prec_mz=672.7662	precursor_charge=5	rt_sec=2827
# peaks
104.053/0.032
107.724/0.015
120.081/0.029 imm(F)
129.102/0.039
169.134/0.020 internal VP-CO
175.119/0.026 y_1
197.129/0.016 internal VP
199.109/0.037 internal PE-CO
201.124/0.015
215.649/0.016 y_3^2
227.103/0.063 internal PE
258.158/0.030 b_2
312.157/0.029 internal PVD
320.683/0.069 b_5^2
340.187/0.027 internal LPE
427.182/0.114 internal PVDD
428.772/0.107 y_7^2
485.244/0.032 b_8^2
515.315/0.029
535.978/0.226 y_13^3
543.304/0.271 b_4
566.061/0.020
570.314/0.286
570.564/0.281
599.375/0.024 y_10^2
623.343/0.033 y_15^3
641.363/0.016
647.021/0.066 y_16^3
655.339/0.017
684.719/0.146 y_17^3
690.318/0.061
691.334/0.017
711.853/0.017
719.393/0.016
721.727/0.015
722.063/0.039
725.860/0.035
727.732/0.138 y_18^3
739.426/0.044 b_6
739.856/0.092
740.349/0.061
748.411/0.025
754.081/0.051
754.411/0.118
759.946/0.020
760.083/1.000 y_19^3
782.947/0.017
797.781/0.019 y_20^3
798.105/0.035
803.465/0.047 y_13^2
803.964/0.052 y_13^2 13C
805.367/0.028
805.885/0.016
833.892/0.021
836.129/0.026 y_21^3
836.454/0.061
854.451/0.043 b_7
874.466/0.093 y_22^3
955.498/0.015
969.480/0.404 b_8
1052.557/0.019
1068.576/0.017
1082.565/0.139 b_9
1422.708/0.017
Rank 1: TRWVPVDDLPELAFDHRDIIDLALERVR
Assignment confidence: confident
Monoisotopic mass: 3358.7786 Da
Intensity explained: 68%
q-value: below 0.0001
Organism: Akkermansia muciniphila
Precursor neutral mass: 3358.795 Da
Residues whose order the peaks leave open: T1-R2, W3-V4, F14-D15, H16-D18, I19-D21, L22-E25, R26-V27

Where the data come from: Sample: Akkermansia muciniphila ATCC BAA-835. Sample details: strain: MucT (ATCC BAA-835); material: cells; medium: basal medium; treatment: vehicle control; time: 12 h. Digest: trypsin. The instrument in this experiment was Orbitrap Exploris 480; ions were fragmented by HCD.